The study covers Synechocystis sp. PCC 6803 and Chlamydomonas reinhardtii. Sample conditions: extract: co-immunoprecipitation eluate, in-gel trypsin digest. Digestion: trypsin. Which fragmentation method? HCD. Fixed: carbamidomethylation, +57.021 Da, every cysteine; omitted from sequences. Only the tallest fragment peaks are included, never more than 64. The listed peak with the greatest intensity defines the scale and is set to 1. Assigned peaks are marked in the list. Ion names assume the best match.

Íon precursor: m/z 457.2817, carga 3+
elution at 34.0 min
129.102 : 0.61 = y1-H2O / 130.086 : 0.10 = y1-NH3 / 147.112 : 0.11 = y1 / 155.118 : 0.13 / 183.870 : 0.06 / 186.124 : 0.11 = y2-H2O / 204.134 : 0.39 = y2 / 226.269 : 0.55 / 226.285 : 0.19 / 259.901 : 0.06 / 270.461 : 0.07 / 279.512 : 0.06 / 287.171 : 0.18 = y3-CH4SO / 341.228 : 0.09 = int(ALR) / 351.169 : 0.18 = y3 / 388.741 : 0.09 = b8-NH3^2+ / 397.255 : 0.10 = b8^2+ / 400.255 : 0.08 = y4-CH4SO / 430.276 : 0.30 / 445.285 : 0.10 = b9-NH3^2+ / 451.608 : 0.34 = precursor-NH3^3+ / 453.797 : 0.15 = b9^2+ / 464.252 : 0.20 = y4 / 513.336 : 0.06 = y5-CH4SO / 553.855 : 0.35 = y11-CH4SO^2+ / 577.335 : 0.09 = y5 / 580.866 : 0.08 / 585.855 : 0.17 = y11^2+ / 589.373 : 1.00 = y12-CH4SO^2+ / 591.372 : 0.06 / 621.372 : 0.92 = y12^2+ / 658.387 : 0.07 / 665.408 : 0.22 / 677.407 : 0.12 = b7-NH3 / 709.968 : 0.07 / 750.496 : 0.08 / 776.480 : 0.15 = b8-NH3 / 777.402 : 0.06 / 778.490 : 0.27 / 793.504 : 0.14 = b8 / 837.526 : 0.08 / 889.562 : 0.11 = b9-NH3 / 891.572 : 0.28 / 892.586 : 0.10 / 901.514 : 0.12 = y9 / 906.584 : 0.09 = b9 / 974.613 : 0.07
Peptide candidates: {"KALRPGAVILM[+15.9949]GK": 0.99}
PTMs: oxidation on M11
Theoretical neutral mass: 1368.8275 Da
Mass error: -3.1 ppm
Intensity explained: 68%
Backbone bonds with an ion: 8 of 12
Organism: Chlamydomonas reinhardtii
Order not shown by the fragments: L3-R4, P5-V8